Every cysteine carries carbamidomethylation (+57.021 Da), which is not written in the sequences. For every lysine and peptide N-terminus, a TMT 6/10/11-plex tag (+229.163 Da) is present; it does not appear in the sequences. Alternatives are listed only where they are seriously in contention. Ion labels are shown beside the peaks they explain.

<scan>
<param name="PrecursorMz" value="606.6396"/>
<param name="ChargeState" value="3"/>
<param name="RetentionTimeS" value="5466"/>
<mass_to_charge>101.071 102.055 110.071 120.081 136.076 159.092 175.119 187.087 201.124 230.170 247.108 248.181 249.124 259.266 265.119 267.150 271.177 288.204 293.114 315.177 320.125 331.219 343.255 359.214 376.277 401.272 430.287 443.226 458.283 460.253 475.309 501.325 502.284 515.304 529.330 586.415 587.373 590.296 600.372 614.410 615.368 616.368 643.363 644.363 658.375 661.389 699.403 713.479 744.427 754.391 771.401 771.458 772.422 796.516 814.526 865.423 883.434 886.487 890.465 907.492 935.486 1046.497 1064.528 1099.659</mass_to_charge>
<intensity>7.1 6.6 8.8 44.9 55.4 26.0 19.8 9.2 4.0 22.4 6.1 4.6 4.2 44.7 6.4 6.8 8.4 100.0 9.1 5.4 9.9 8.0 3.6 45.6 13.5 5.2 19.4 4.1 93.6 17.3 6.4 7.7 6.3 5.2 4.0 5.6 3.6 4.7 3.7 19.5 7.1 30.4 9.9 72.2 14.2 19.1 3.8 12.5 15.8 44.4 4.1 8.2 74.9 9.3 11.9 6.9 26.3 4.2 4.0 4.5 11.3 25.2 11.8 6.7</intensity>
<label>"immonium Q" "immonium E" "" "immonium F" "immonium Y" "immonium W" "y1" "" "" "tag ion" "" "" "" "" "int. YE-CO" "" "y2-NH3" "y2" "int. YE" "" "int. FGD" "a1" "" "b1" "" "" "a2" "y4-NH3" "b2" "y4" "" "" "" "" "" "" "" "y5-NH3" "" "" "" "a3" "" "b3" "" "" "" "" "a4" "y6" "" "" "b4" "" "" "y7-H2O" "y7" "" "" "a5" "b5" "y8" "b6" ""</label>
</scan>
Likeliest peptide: EVWQYEFFGDLR [very high]
Mods: only the fixed ones; Elemental formula: C84[13C]4H121N18[15N]O23; Calculated mass: 1816.8987 Da; Error: -1.0 ppm; Cleavages seen: 9 of 11; Source protein: Transcriptional regulatory protein ResD (resD, P35163); Residues: 190-201; Observed mass: 1816.897 Da; Residues whose order the peaks leave open: G9-D10

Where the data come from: The material is from Bacillus subtilis PY79. Recorded for this sample: strain: PY79; material: mature spores; extract: high pH reversed-phase peptide fraction; fraction: 4. Proteins were subjected to digestion with trypsin. Instrument for these spectra: Orbitrap Fusion.